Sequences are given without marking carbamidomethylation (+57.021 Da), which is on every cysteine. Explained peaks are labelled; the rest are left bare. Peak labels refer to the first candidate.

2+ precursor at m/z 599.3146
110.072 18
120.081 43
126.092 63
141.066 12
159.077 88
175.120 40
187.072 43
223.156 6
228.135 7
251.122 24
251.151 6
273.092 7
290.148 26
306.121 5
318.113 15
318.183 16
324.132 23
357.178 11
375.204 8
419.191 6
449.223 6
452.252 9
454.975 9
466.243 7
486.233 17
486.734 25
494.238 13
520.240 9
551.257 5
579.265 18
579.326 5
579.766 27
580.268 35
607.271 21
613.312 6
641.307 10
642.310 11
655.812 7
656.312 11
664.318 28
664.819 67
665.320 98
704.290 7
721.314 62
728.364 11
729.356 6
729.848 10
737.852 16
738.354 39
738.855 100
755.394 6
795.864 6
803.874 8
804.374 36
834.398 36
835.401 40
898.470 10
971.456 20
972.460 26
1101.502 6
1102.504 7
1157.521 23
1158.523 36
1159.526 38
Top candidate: no confident match
Neutral mass: 1196.615 Da

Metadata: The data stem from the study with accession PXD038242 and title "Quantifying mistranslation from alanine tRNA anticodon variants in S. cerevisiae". Sampled organism(s): Saccharomyces cerevisiae. Conditions of this sample: material: cells; medium: medium lacking leucine and uracil. The enzyme used for digestion was trypsin. Which instrument and fragmentation? Orbitrap Eclipse and HCD.